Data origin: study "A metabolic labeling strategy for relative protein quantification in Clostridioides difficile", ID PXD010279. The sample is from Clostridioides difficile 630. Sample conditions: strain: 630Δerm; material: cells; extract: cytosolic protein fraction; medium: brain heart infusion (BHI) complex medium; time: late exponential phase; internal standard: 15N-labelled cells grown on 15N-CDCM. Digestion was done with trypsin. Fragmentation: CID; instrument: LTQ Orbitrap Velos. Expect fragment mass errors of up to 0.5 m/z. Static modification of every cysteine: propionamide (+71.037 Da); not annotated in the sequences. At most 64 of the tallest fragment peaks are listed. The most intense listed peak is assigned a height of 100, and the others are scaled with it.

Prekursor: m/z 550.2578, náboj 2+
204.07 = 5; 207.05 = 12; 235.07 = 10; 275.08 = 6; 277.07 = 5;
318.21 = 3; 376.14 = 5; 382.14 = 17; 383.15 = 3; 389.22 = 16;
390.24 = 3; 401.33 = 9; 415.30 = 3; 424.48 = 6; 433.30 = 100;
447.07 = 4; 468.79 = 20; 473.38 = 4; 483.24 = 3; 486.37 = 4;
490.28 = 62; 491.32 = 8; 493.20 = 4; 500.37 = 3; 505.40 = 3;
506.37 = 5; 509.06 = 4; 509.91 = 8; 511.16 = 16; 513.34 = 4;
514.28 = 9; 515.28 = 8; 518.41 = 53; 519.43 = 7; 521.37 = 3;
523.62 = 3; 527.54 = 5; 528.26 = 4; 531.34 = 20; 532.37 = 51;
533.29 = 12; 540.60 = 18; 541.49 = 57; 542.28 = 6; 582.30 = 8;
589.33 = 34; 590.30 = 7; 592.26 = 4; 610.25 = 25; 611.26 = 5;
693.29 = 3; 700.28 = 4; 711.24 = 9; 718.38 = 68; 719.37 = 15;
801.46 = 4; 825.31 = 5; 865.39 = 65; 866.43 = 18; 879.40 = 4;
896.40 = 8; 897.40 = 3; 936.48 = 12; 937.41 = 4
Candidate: YAM[Oxidation]EVTNAGK
Confidence: almost certain, 99%
Other contenders: none in contention
Error: -0.5 ppm; Intensity explained: 70%; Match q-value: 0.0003; Protein: Electron transfer protein (prdC, Q17ZZ2); Organism: Clostridioides difficile; Order not fixed by the main ion series: G9-K10
Annotation:
204.07  y2
275.08  y3
389.22  y4
490.28  y5
589.33  y6
718.38  y7
865.39  y8
433.30  y8^2
936.48  y9
468.79  y9^2
235.07  b2
382.14  b3
511.16  b4
610.25  b5
711.24  b6
825.31  b7
896.40  b8
700.28  y7-H2O
493.20  b4-H2O
592.26  b5-H2O
693.29  b6-H2O
879.40  b8-NH3
207.05  a2
483.24  a4
582.30  a5
541.49  p-H2O^2
383.15  b3 13C
390.24  y4 13C
491.32  y5 13C
590.30  y6 13C
611.26  b5 13C
719.37  y7 13C
866.43  y8 13C
897.40  b8 13C
937.41  y9 13C